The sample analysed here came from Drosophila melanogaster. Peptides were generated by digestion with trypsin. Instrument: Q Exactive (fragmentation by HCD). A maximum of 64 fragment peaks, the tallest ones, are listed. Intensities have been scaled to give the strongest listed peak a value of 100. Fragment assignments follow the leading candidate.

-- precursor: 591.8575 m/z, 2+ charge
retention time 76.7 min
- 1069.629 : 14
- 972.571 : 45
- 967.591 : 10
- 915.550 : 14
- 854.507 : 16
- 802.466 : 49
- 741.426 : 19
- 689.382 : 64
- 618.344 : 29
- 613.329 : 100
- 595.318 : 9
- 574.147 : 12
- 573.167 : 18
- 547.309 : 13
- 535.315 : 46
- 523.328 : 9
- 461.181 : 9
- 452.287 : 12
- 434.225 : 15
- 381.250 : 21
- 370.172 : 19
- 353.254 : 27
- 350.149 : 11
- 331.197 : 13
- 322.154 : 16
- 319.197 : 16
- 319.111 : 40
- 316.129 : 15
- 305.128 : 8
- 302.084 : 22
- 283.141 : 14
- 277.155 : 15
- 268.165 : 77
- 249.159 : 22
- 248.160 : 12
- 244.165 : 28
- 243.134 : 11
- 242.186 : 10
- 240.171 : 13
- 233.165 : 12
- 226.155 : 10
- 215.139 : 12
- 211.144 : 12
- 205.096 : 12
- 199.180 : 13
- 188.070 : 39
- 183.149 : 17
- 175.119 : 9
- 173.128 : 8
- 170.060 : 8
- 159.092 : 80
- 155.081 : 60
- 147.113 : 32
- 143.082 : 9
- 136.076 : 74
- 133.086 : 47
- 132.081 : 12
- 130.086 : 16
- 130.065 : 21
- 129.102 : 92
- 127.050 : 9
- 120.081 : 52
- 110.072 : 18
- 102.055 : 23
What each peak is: 129.102 = y1-H2O, 130.086 = y1-NH3, 147.113 = y1, 183.149 = a2, 211.144 = b2, 240.171 = a3, 248.160 = y2, 268.165 = b3, 319.197 = y3, 353.254 = a4, 381.250 = b4, 434.225 = y4, 452.287 = int PGLLA, 535.315 = y11^2, 547.309 = y5, 618.344 = y6, 689.382 = y7, 802.466 = y8, 915.550 = y9, 972.571 = y10, 1069.629 = y11
Plausible peptides:
  IPGLLAALDATK 99%
Mods: none | Chemical formula: C54H95N13O16 | Calculated monoisotopic mass: 1181.7020 Da | Backbone bonds with an ion: 11 of 11 | Measured neutral mass: 1181.700 Da | Order not fixed by the main ion series: none